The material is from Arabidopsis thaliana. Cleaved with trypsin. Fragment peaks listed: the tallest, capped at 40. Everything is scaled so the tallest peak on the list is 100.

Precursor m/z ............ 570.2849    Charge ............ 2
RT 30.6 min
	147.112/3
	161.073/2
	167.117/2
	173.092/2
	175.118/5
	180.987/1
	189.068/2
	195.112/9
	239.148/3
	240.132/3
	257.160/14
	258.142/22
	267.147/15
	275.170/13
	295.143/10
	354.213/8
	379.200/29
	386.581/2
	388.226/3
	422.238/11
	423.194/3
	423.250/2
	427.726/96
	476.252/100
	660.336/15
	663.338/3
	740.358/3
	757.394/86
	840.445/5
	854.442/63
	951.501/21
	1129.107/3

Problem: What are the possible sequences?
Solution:
1. GMPPPGSQVNR: confident

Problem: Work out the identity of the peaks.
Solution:
| m/z | ion |
|---|---|
| 161.073 | a2+ |
| 167.117 | int. PP-CO |
| 175.118 | y1+ |
| 189.068 | b2+ |
| 195.112 | int. PP |
| 379.200 | y7++ |
| 388.226 | y3+ |
| 427.726 | y8++ |
| 476.252 | y9++ |
| 660.336 | y6+ |
| 740.358 | y7-NH3+ |
| 757.394 | y7+ |
| 854.442 | y8+ |
| 951.501 | y9+ |

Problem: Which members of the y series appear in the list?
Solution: y1, y3, y6, y7, y8 and y9.